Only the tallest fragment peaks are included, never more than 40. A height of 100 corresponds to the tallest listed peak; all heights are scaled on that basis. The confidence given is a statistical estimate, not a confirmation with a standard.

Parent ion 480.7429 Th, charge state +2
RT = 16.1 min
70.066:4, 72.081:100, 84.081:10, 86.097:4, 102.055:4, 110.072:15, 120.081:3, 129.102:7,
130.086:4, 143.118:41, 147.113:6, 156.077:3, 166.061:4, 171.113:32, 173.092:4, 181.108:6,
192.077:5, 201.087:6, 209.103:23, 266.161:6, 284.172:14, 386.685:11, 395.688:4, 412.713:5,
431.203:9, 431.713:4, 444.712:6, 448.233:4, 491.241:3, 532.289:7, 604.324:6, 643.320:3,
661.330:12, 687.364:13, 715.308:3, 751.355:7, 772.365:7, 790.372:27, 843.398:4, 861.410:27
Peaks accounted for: 147.113 y(1) +K; 284.172 y(2) +H; 532.289 y(4) +TF; 661.330 y(5) +E; 790.372 y(6) +E; 395.688 y(6)²⁺; 861.410 y(7) +A; 171.113 b(2) +VA; 129.102 y(1)-H2O; 130.086 y(1)-NH3; 266.161 y(2)-H2O; 643.320 y(5)-H2O; 772.365 y(6)-H2O; 386.685 y(6)-H2O²⁺; 843.398 y(7)-H2O; 143.118 a(2); 173.092 internal AE-CO; 201.087 internal AE; 72.081 imm. V; 84.081 imm. K-NH3; 102.055 imm. E; 110.072 imm. H; 120.081 imm. F
Sequence: VAEETFHK [99%]
Mods: none
Formula: C43H65N11O14
Monoisotopic mass: 959.4712 Da
Error: +0.0 ppm
Intensity explained: 77%
Bonds covered: 6 of 7

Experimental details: Sample source (organism): Methylocystis hydrogenophila. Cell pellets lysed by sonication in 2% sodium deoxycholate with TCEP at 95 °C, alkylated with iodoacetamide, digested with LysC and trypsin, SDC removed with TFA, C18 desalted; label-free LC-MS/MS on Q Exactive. The sample: strain: SC2; material: cells. Enzyme: trypsin. These spectra were measured on Q Exactive.